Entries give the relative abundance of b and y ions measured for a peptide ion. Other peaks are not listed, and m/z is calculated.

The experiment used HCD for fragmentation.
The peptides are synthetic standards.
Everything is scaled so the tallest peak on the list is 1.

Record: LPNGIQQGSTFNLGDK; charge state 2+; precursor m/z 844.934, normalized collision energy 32
[147.113,0.21] "y1"
[211.144,0.20] "b2"
[262.140,0.16] "y2"
[319.161,0.58] "y3"
[325.187,0.11] "b3"
[382.208,0.68] "b4"
[432.245,0.37] "y4"
[495.293,0.24] "b5"
[546.288,0.37] "y5"
[597.791,0.02] "y11^2+"
[623.351,0.18] "b6"
[682.844,0.01] "y13^2+"
[693.357,0.23] "y6"
[739.865,0.02] "y14^2+"
[751.410,0.09] "b7"
[788.392,1.00] "y15^2+"
[794.404,0.21] "y7"
[808.431,0.03] "b8"
[881.436,0.19] "y8"
[895.463,0.02] "b9"
[938.458,0.79] "y9"
[996.511,0.04] "b10"
[1066.516,0.39] "y10"
[1143.579,0.04] "b11"
[1194.575,0.55] "y11"
[1257.622,0.09] "b12"
[1307.659,0.14] "y12"
[1364.680,0.31] "y13"
[1370.706,0.02] "b13"
[1478.723,0.25] "y14"
[1542.755,0.03] "b15"
[1575.776,0.04] "y15"

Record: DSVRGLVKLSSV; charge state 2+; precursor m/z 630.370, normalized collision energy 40
[118.086,0.09] "y1"
[203.066,0.06] "b2"
[205.118,0.34] "y2"
[292.150,0.05] "y3"
[302.135,0.02] "b3"
[458.236,0.13] "b4"
[484.798,0.31] "b9^2+"
[515.257,0.07] "b5"
[528.314,0.11] "b10^2+"
[533.329,0.04] "y5"
[571.830,0.03] "b11^2+"
[628.341,0.42] "b6"
[727.410,1.00] "b7"
[855.505,0.74] "b8"
[968.589,0.09] "b9"

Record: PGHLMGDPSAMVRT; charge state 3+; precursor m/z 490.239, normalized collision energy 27
[120.066,0.01] "y1"
[155.081,0.03] "b2"
[253.641,0.02] "y4^2+"
[268.636,0.02] "b5^2+"
[276.167,0.08] "y2"
[289.160,0.02] "y5^2+"
[292.140,0.18] "b3"
[354.660,0.61] "b7^2+"
[375.235,0.39] "y3"
[381.202,0.80] "y7^2+"
[403.187,0.06] "b8^2+"
[405.224,0.39] "b4"
[446.703,0.13] "b9^2+"
[482.221,0.03] "b10^2+"
[506.276,0.78] "y4"
[536.265,0.19] "b5"
[577.313,1.00] "y5"
[593.286,0.14] "b6"
[664.345,0.72] "y6"
[675.326,0.07] "b13^2+"
[708.313,0.91] "b7"
[761.397,0.40] "y7"
[876.424,0.02] "y8"
[892.398,0.09] "b9"
[933.446,0.04] "y9"
[963.435,0.09] "b10"

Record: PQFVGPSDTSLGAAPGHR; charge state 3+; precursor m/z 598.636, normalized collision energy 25
[175.119,0.06] "y1"
[226.119,0.26] "b2"
[233.630,0.19] "y4^2+"
[269.148,0.06] "y5^2+"
[333.178,0.11] "y7^2+"
[369.199,0.03] "y3"
[373.187,0.12] "b3"
[389.720,0.15] "y8^2+"
[433.236,0.07] "y9^2+"
[466.252,0.62] "y4"
[472.255,0.24] "b4"
[483.759,0.06] "y10^2+"
[529.277,0.07] "b5"
[537.289,0.25] "y5"
[584.789,0.07] "y12^2+"
[608.326,0.26] "y6"
[633.315,0.10] "y13^2+"
[661.826,0.24] "y14^2+"
[665.348,1.00] "y7"
[711.360,0.15] "y15^2+"
[713.362,0.07] "b7"
[778.432,0.18] "y8"
[784.894,0.28] "y16^2+"
[828.389,0.09] "b8"
[848.924,0.05] "y17^2+"
[865.464,0.06] "y9"
[929.436,0.04] "b9"
[1016.468,0.19] "b10"
[1257.611,0.03] "b13"

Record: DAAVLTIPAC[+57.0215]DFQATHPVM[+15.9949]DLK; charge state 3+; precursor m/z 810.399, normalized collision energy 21
[147.113,0.01] "y1"
[187.071,0.05] "b2"
[258.108,0.25] "b3"
[260.197,0.03] "y2"
[357.177,0.23] "b4"
[470.261,0.12] "b5"
[571.309,0.08] "b6"
[684.393,0.04] "b7"
[718.380,0.04] "y6"
[873.403,1.00] "y15^2+"
[929.945,0.15] "y16^2+"
[980.469,0.35] "y17^2+"
[1037.011,0.36] "y18^2+"
[1086.545,0.05] "y19^2+"

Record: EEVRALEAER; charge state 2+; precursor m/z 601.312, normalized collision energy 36
[175.119,0.56] "y1"
[259.092,0.17] "b2"
[304.162,0.02] "y2"
[375.199,0.29] "y3"
[414.217,0.05] "b7^2+"
[422.735,0.04] "y7^2+"
[472.270,1.00] "y8^2+"
[504.241,0.16] "y4"
[514.256,0.09] "b9^2+"
[514.262,0.09] "b4"
[536.791,0.17] "y9^2+"
[585.299,0.03] "b5"
[617.325,0.18] "y5"
[688.362,0.46] "y6"
[698.383,0.09] "b6"
[827.426,0.51] "b7"
[898.463,0.15] "b8"
[1027.505,0.24] "b9"

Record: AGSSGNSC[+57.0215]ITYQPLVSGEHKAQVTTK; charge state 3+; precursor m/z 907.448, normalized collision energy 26
[129.066,0.05] "b2"
[147.113,0.05] "y1"
[216.098,0.04] "b3"
[248.160,0.03] "y2"
[303.130,0.05] "b4"
[349.208,0.11] "y3"
[360.151,0.03] "b5"
[448.277,0.04] "y4"
[474.194,0.05] "b6"
[549.799,0.05] "y10^2+"
[561.226,0.05] "b7"
[576.335,0.06] "y5"
[593.315,0.20] "y11^2+"
[642.849,0.05] "y12^2+"
[647.372,0.10] "y6"
[721.257,0.05] "b8"
[747.917,0.77] "y14^2+"
[775.467,0.09] "y7"
[811.947,0.24] "y15^2+"
[834.341,0.05] "b9"
[893.478,0.29] "y16^2+"
[912.526,0.07] "y8"
[935.389,0.05] "b10"
[944.002,1.00] "y17^2+"
[1000.544,0.42] "y18^2+"
[1080.560,0.43] "y19^2+"
[1098.590,0.14] "y10"
[1124.076,0.42] "y20^2+"
[1181.097,0.19] "y21^2+"
[1185.622,0.29] "y11"
[1209.608,0.18] "y22^2+"
[1226.511,0.08] "b12"
[1253.124,0.03] "y23^2+"
[1284.691,0.11] "y12"
[1494.828,0.36] "y14"

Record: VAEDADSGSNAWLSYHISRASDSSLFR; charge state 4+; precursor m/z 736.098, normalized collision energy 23
[171.113,1.00] "b2"
[175.119,0.10] "y1"
[300.155,0.24] "b3"
[415.182,0.24] "b4"
[486.219,0.21] "b5"
[563.286,0.06] "y10^2+"
[580.301,0.10] "y15^3+"
[601.246,0.10] "b6"
[609.336,0.08] "y5"
[642.327,0.21] "y16^3+"
[666.006,0.09] "y17^3+"
[704.020,0.17] "y18^3+"
[724.362,0.34] "y6"
[733.031,0.16] "y19^3+"
[752.038,0.47] "y20^3+"
[769.889,0.15] "y13^2+"
[781.049,0.57] "y21^3+"
[813.405,0.65] "y14^2+"
[819.391,0.96] "y22^3+"
[843.070,0.45] "y23^3+"
[869.947,0.46] "y15^2+"
[881.413,0.72] "y24^3+"
[924.427,0.73] "y25^3+"
[948.106,0.27] "y26^3+"
[962.987,0.27] "y16^2+"
[998.505,0.18] "y17^2+"
[1055.527,0.16] "y18^2+"

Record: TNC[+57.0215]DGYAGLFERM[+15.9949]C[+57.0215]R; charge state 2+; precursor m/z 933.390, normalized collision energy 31
[175.119,0.15] "y1"
[216.098,0.09] "b2"
[335.150,0.07] "y2"
[376.129,0.03] "b3"
[482.185,0.03] "y3"
[542.755,0.03] "y8^2+"
[548.177,0.03] "b5"
[578.273,0.03] "y9^2+"
[638.286,0.04] "y4"
[688.316,1.00] "y11^2+"
[825.845,0.03] "y13^2+"

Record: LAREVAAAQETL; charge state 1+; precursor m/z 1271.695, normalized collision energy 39
[132.102,0.04] "y1"
[185.128,0.22] "b2"
[233.150,0.07] "y2"
[341.230,0.34] "b3"
[470.272,0.23] "b4"
[569.341,0.07] "b5"
[640.378,0.16] "b6"
[711.415,0.10] "b7"
[782.452,0.08] "b8"
[910.510,0.09] "b9"
[1039.553,0.18] "b10"
[1140.601,0.07] "b11"
[1158.611,1.00] "y11"